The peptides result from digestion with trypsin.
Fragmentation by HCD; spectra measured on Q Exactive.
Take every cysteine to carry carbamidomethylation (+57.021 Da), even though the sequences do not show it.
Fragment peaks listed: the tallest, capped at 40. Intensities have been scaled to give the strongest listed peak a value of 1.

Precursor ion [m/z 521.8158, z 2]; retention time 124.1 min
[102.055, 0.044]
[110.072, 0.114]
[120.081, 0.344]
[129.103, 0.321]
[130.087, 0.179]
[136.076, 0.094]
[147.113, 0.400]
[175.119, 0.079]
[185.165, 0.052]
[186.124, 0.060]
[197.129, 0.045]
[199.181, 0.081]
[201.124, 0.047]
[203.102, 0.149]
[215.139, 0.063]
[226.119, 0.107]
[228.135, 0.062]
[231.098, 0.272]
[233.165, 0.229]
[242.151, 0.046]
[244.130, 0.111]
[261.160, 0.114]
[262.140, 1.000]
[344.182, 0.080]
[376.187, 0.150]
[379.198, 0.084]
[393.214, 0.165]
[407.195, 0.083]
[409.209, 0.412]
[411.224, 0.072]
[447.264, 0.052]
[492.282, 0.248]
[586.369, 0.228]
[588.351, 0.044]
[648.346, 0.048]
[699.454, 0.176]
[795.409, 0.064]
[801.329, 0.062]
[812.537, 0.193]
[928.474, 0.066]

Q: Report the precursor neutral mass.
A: 1041.617 Da, the result of (m/z minus 1.00728) times 2.

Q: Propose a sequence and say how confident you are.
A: TELIAQVLR
Match probability: 99%
Competing matches: -

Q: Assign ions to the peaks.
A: y1 +R = 175.119, y5 = 586.369, y6 +I = 699.454, y7 +L = 812.537, b2 +TE = 231.098, b3 +L = 344.182, a2 = 203.102, immonium E = 102.055

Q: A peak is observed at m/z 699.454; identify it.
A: Ion: y6. m/z: 699.454. Corresponds to the last 6 residues (IAQVLR), charge 1+.

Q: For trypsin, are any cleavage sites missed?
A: Count: 0.

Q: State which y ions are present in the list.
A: y1, y5, y6 and y7.

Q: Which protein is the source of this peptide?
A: Transportin-3 (TNPO3, A0A8V0XRY4, Gallus gallus), residues 821 to 829.